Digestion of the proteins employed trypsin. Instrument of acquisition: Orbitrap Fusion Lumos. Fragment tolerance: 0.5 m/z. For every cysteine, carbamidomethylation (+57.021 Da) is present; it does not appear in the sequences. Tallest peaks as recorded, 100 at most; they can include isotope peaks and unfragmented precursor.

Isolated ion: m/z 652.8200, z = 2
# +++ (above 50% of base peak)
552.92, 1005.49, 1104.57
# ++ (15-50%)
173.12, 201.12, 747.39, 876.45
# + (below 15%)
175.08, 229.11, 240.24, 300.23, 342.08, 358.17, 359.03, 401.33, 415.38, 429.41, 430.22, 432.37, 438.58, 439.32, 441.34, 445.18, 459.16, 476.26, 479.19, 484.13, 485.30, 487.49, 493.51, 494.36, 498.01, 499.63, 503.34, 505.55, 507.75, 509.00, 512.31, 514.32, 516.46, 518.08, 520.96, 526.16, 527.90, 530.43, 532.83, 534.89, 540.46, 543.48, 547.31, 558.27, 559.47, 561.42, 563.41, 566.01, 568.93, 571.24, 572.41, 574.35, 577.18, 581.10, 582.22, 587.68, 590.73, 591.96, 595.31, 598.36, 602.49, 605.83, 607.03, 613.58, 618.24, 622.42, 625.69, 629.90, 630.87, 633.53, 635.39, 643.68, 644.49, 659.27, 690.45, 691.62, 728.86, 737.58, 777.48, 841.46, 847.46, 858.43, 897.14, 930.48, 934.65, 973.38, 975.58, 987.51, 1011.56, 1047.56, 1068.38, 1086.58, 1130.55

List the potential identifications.
TVVEEGEEKER, 0.99

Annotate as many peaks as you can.
y1 +R 175.08, y3 +KE 432.37, y4 +E 561.42, y5 +E 690.45, y6 +G 747.39, y7 +E 876.45, y8 +E 1005.49, y8(2+) 503.34, y9 +V 1104.57, y9(2+) 552.92, b2 +TV 201.12, b3 +V 300.23, b4 +E 429.41, b5 +E 558.27, b10 1130.55, y7-H2O 858.43, y8-H2O 987.51, y9-H2O 1086.58, a2 173.12, parent-H2O(2+) 643.68, b4 isotope 430.22, y5 isotope 691.62

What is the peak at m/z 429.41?
m/z 429.41 is identified as b4, representing the first 4 residues (TVVE), charge 1+.

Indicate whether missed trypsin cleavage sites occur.
The chain stayed uncut after K9, which makes 1.

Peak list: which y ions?
y1, y3, y4, y5, y6, y7, y8 and y9.